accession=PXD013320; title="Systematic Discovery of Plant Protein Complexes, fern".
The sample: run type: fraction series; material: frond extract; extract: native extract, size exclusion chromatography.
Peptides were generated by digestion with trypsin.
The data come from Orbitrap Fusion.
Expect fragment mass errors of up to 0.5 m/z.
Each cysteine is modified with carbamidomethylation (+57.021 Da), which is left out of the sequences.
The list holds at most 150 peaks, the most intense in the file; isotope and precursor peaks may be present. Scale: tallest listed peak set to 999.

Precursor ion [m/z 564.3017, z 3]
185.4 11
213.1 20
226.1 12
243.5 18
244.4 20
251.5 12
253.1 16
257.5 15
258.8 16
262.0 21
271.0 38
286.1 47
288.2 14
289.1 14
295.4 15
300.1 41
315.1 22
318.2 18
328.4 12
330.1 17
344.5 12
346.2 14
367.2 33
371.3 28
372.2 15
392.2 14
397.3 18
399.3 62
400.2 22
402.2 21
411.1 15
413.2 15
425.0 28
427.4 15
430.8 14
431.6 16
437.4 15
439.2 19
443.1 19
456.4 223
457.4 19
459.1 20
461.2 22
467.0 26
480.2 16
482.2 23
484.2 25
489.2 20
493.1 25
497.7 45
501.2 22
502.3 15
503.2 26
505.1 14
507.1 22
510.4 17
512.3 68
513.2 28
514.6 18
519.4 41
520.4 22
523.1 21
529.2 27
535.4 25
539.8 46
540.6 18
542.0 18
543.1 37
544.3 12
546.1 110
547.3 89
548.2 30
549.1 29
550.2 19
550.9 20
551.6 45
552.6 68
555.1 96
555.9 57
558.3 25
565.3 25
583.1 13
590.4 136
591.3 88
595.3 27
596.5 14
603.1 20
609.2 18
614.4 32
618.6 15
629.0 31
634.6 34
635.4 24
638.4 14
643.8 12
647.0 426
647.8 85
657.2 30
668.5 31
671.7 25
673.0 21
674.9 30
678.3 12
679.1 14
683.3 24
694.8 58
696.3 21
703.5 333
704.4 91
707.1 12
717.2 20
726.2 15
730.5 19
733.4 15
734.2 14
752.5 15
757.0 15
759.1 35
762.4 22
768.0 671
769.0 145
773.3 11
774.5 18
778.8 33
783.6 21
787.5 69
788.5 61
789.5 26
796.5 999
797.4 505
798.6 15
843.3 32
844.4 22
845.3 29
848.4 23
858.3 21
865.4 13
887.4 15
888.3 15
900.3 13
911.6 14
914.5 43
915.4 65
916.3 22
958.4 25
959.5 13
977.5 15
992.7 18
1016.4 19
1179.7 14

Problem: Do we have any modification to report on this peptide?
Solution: No reportable modification.

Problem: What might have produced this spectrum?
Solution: VGELLTTEDVDFKPK
Confidence in the match: confident

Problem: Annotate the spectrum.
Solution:
519.4 y4
848.4 y7
539.8 y9²⁺
590.4 y10²⁺
647.0 y11²⁺
703.5 y12²⁺
768.0 y13²⁺
796.5 y14²⁺
286.1 b3
399.3 b4
512.3 b5
958.4 b9
400.2 b4+i
513.2 b5+i
959.5 b9+i